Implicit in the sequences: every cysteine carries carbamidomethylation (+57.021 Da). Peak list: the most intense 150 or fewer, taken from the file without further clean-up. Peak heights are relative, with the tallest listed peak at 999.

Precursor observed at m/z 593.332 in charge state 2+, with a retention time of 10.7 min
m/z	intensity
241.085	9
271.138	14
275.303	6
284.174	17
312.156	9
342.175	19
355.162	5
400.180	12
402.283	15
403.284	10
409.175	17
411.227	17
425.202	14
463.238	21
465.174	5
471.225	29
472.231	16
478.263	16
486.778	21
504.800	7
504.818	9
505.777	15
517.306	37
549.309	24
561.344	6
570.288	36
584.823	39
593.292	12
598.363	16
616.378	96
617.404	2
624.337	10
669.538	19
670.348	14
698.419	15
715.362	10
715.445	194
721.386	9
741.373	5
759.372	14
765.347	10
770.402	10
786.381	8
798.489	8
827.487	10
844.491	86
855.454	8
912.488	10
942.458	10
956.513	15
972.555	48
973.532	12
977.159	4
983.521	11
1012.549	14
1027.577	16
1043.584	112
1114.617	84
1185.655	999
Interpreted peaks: 402.28 is y3 +KVR; 517.31 is y4 +D; 616.38 is y5 +V; 715.45 is y6 +V; 844.49 is y7 +E; 972.56 is y8 +Q; 486.78 is y8^2; 1043.58 is y9 +A; 1114.62 is y10 +A; 342.18 is b4; 471.23 is b5 +E; 570.29 is b6 +V; 912.49 is b9 +VDK; 598.36 is y5-H2O; 698.42 is y6-NH3; 478.26 is y8-NH3^2; 549.31 is y10-NH3^2; 584.82 is parent-NH3^2; 1185.66 is parent; 271.14 is int AAQ; 400.18 is int AAQE; 472.23 is b5 iso1
Likeliest peptide: AAAQEVVDKVR (prob. 0.99)
PTMs: none; Molecular formula: C50H88N16O17; Calculated monoisotopic mass: 1184.6513 Da; Share of listed intensity explained: 83%; Bonds covered: 9 of 10; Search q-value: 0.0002; Measured neutral mass: 1184.649 Da

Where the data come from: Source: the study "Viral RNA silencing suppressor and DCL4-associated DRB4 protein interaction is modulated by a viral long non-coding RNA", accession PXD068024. Sample from Nicotiana benthamiana. Conditions of this sample: material: leaf; treatment: TurboID-EYFP-p14 (bait); extract: streptavidin enrichment of biotinylated proteins; dose: 200 µM biotin; time: 40 h post-infiltration plus 6 h biotin; method: timsTOF Pro 2, DDA. The digest was prepared with trypsin.